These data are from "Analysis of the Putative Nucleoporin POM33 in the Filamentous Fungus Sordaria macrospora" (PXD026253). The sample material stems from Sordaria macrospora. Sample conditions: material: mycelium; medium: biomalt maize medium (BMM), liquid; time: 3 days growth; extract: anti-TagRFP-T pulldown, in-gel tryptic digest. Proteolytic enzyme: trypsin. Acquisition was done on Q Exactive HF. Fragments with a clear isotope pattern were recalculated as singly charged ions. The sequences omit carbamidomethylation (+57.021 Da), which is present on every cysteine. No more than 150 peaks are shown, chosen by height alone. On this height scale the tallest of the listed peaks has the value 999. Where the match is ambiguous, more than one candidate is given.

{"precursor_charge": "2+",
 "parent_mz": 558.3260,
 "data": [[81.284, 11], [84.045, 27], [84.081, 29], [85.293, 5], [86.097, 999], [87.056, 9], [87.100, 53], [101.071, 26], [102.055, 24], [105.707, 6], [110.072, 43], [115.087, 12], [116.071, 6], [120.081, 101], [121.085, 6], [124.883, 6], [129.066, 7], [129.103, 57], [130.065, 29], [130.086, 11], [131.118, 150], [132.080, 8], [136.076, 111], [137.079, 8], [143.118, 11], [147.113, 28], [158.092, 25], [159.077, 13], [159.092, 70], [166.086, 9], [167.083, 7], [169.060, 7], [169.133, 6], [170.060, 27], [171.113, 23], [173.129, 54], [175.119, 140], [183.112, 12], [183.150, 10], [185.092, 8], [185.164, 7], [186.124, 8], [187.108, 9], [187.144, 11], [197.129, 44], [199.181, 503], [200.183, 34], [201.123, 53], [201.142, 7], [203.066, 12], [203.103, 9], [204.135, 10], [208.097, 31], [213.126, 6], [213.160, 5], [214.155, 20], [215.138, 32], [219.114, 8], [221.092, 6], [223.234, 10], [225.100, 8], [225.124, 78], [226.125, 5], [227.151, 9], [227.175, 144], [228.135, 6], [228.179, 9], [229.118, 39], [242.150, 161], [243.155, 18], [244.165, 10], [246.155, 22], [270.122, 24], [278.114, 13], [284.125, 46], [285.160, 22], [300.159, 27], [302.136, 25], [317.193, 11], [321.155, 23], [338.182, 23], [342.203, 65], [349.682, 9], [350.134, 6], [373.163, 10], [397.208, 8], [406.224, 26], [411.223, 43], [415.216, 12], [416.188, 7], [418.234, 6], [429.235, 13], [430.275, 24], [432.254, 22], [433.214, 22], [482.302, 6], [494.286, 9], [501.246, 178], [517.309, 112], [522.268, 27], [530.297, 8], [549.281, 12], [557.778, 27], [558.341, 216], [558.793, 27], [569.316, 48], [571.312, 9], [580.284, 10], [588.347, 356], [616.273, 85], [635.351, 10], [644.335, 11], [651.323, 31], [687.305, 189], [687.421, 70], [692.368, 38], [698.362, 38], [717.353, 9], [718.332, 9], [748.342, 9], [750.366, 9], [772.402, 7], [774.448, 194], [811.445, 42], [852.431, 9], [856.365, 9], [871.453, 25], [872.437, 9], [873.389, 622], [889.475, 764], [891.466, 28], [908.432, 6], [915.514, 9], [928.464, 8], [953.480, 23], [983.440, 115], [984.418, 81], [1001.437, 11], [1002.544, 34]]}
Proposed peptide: LIDSVASLAAR
Assignment confidence: 0.99
Monoisotopic mass: 1114.6346 Da
Precursor mass error: +2.5 ppm
Matched intensity: 51%
Bond coverage: 9 of 10
Source protein: Transport protein USO1 (SMACR_09359, A0A8S8ZFR5)
Position in protein: 1218-1228
Measured neutral mass: 1114.637 Da
Stretches of unproven order: none
Peak identities: 86.097: L/I immonium; 87.100: L/I immonium isotope; 143.118: internal VA-28; 158.092: y1-17; 159.077: internal AS; 171.113: internal VA; 173.129: internal SL-28; 175.119: y1; 183.112: internal SL-18; 187.108: internal SV; 199.181: a2; 200.183: a2 isotope; 201.123: internal SL; 203.066: internal DS; 227.175: b2; 228.179: b2 isotope; 229.118: internal ID; 246.155: y2; 284.125: internal DSV-18; 302.136: internal DSV; 317.193: y3; 342.203: b3; 411.223: b4-18; 415.216: internal IDSV; 429.235: b4; 430.275: y4; 517.309: y5; 588.347: y6; 687.421: y7; 774.448: y8; 889.475: y9